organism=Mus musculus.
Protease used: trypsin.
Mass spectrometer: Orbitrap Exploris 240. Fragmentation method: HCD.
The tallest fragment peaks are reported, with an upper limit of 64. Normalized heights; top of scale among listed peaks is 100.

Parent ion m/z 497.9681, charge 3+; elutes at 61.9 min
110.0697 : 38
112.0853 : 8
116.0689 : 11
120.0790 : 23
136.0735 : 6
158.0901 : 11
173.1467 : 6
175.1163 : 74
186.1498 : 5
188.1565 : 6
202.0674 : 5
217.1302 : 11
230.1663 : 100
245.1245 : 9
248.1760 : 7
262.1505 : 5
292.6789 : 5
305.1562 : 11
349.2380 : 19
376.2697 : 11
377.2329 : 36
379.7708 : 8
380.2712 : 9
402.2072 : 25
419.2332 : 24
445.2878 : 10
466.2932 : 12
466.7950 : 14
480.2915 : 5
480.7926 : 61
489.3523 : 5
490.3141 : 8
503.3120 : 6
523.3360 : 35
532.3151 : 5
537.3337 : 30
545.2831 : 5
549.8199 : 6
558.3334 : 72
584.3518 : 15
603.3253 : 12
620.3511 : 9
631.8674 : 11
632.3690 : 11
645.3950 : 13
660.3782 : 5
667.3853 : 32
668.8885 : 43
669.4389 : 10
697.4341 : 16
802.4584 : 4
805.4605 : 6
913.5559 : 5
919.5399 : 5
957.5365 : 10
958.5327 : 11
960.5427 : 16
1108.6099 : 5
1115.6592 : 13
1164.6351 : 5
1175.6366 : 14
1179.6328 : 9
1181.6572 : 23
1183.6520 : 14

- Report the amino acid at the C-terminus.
  Arginine (R).

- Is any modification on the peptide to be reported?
  Yes. Modification list: a TMT 6/10/11-plex tag on the N-terminus and a TMT 6/10/11-plex tag on K4.

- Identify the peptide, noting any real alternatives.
  [TMT6plex]-FPEK[TMT6plex]IPFR
Conf.: 0.99

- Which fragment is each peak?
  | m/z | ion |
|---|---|
| 175.1163 | y1+ |
| 419.2332 | y3+ |
| 532.3151 | y4+ |
| 445.2878 | y5++ |
| 1115.6592 | y7+ |
| 558.3334 | y7++ |
| 377.2329 | b1+ |
| 603.3253 | b3+ |
| 480.7926 | b4++ |
| 537.3337 | b5++ |
| 158.0901 | y1-NH3+ |
| 305.1562 | y2-NH3+ |
| 402.2072 | y3-NH3+ |
| 549.8199 | y7-NH3++ |
| 349.2380 | a1+ |
| 217.1302 | internal-PF-CO |
| 245.1245 | internal-PF |
| 584.3518 | internal-PEK[TMT6plex] |
| 697.4341 | internal-PEK[TMT6plex]I |
| 112.0853 | imm(R-NH3) |
| 120.0790 | imm(F) |
| 230.1663 | cleaved tag |

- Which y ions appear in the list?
  y1, y3, y4, y5 and y7.

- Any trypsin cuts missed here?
  Number missed: 1, directly after K4.

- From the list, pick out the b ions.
  b1, b3, b4 and b5.

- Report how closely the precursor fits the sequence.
  From the calculated m/z, 497.9744, an error of -12.7 ppm follows.